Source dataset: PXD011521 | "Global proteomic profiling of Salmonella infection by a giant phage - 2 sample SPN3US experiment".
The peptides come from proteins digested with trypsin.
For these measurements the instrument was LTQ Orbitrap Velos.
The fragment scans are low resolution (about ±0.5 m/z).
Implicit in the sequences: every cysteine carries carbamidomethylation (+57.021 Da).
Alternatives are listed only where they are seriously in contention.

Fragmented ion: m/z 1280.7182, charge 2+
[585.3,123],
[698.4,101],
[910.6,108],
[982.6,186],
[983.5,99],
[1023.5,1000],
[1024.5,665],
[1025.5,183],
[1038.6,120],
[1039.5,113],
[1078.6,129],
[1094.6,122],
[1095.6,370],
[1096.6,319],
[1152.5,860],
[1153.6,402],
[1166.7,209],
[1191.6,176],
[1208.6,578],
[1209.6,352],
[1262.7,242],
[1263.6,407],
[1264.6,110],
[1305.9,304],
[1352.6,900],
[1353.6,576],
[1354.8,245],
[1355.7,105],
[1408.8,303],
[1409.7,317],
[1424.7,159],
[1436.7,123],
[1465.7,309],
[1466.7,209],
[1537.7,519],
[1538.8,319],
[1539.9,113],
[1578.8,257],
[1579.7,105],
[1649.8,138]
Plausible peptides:
* NAALPILFAALLAEEPVEIQNVPK (fairly confident)
Modifications: none
Theoretical neutral mass: 2559.4312 Da
Precursor mass error: -3.7 ppm
Matched intensity: 82%
Neutral mass: 2559.422 Da
Peak labels: 1023.5 y9, 1352.6 y12, 1152.5 y10, 1024.5 y9 isotope, 1208.6 b12, 1353.6 y12 isotope, 1537.7 b15, 1263.6 y11-H2O, 1153.6 y10 isotope, 1095.6 b11, 1209.6 b12 isotope, 1096.6 b11 isotope, 1538.8 b15 isotope, 1409.7 b14 isotope, 1465.7 y13, 1408.8 b14, 1578.8 y14, 1262.7 b13-NH3, 1466.7 y13 isotope, 1191.6 b12-NH3, 1649.8 y15, 1078.6 b11-NH3, 585.3 y5, 1038.6 y19-H2O^2+, 1579.7 y14 isotope, 698.4 y6